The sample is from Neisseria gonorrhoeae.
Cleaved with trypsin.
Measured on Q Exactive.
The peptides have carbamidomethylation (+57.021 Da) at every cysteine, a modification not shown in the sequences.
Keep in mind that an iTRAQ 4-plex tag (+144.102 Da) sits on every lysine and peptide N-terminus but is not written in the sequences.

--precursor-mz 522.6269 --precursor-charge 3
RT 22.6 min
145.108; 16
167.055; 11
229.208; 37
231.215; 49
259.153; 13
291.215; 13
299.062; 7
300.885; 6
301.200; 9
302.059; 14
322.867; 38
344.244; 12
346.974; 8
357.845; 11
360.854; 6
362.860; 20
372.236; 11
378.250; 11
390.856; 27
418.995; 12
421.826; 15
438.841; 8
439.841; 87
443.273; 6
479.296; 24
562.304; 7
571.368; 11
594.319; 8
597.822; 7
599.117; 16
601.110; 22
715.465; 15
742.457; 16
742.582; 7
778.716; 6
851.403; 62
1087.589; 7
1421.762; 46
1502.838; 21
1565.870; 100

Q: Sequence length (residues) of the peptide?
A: Length: 10 residues.

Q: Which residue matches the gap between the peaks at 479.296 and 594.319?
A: gap=115.023; residue=aspartate (D); residue mass=115.027

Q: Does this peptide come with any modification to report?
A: No, there is none to report.

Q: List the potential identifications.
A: {"NIAKPCDTSK": "99%"}

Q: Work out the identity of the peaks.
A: 291.215 = y1 | 378.250 = y2 | 479.296 = y3 | 594.319 = y4 | 851.403 = y6 | 562.304 = y7(2+) | 597.822 = y8(2+) | 259.153 = b1 | 372.236 = b2 | 443.273 = b3 | 715.465 = b4 | 1087.589 = b7 | 344.244 = a2 | 1565.870 = p | 145.108 = intact tag

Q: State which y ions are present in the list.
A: y1, y2, y3, y4, y6, y7 and y8.